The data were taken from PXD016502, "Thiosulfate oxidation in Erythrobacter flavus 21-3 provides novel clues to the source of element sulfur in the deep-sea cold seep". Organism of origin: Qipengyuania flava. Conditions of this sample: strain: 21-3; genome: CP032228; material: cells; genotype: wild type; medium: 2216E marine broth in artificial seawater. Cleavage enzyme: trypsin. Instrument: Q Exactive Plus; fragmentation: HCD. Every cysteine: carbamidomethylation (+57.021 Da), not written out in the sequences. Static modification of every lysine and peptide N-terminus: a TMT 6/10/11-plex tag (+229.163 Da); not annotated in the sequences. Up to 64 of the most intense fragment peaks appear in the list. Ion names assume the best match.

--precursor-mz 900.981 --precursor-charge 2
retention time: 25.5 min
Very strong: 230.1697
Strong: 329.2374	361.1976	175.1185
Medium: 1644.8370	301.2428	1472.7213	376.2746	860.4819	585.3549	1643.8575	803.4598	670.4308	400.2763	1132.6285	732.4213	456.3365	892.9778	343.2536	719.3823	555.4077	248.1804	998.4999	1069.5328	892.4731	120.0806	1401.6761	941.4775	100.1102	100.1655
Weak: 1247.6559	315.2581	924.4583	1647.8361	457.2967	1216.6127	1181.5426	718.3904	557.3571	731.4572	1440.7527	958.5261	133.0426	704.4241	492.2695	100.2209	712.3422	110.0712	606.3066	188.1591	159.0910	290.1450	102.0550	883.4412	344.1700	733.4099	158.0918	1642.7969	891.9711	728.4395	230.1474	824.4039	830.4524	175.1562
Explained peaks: 175.1185 y1 +R | 361.1976 y2 +W | 941.4775 y8 | 998.4999 y9 +G | 1069.5328 y10 +A | 1216.6127 y11 +F | 1401.6761 y13 +GQ | 1472.7213 y14 +A | 329.2374 b1 +V | 400.2763 b2 +A | 457.2967 b3 +G | 585.3549 b4 +Q | 732.4213 b5 +F | 803.4598 b6 +A | 860.4819 b7 +G | 1440.7527 b13 | 158.0918 y1-NH3 | 344.1700 y2-NH3 | 924.4583 y8-NH3 | 301.2428 a1 | 557.3571 a4 | 704.4241 a5 | 891.9711 precursor-H2O²⁺ | 892.4731 precursor-NH3²⁺ | 102.0550 immonium E | 120.0806 immonium F | 159.0910 immonium W | 230.1697 cleaved tag | 892.9778 precursor-NH3²⁺+i
Peptide: VAGQFAGPPGLSEWR
Estimated probability: 99%
Chemical formula: C80[13C]4H126N21[15N]O22; Calculated mass: 1799.9522 Da; Share of listed intensity explained: 60%; Bond coverage: 9 of 14; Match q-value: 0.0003; Protein: Glycosyltransferase, exosortase A system-associated (D0Y83_04040, A0A5P6N940); Order not shown by the fragments: P8-E13